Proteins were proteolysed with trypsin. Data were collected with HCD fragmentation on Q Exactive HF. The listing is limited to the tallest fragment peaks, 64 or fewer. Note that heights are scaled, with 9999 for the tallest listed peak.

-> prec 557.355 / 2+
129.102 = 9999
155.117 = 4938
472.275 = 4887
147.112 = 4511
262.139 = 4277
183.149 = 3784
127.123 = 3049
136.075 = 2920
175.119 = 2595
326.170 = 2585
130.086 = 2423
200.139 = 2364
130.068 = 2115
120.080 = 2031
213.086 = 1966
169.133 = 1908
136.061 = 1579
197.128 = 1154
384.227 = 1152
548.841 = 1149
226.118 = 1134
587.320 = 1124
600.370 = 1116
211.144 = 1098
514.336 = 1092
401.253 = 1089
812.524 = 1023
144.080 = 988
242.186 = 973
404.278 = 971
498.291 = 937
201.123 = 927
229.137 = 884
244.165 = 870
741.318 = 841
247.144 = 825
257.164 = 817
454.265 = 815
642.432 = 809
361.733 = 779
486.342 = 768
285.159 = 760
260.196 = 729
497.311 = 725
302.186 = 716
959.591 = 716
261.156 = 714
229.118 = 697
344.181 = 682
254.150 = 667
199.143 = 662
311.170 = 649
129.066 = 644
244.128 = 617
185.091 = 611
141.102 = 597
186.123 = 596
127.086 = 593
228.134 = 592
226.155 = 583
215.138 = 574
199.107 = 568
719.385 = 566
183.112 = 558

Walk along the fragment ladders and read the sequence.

A precursor at m/z 557.355 with charge 2+ means a neutral mass of 1112.695 Da.

y series, read from the C-terminus, starting from water plus a proton (19.018):
y1 147.112: +128.094 = K
y2 262.139: +115.027 = D
y4 472.275: +210.136 = perhaps L/I + P (order unknown)
y5 600.370: +128.095 = K
y7 812.524: +212.154 = perhaps L/I + V (order unknown)
y8 959.591: +147.067 = F
Last y ion to whole peptide (MH+): 154.11 = K with the terminal +26.02

b ions in order from the N-terminus, measured from a proton (1.007):
b1 155.117: +154.110 = K with the terminal +26.02
b2 302.186: +147.069 = F
b3 401.253: +99.067 = V
b4 514.336: +113.083 = L/I
b5 642.432: +128.096 = K

Together the steps give (+26)-KFVLK[210.136]DK, with each open stretch written as its mass. I and L are not distinguished.

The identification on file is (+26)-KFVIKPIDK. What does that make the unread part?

- PI: calculated 210.137, observed 210.136
Peptide mass: 1112.696 Da (calculated).

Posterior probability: 90%
Ions assigned: 147.112 [y1], 262.139 [y2], 472.275 [y4], 600.370 [y5], 812.524 [y7], 959.591 [y8], 155.117 [b1], 302.186 [b2], 401.253 [b3], 514.336 [b4], 642.432 [b5], 129.102 [y1-H2O], 130.086 [y1-NH3], 244.128 [y2-H2O], 454.265 [y4-H2O], 285.159 [b2-NH3], 384.227 [b3-NH3], 497.311 [b4-NH3], 361.733 [b6-NH3++], 127.123 [a1], 486.342 [a4], 548.841 [p-NH3++], 183.149 [internal PI-CO], 201.123 [internal ID-CO], 211.144 [internal PI], 226.155 [internal KP], 229.118 [internal ID], 242.186 [internal IK], 247.144 [internal FV], 326.170 [internal PID], 120.080 [immonium F]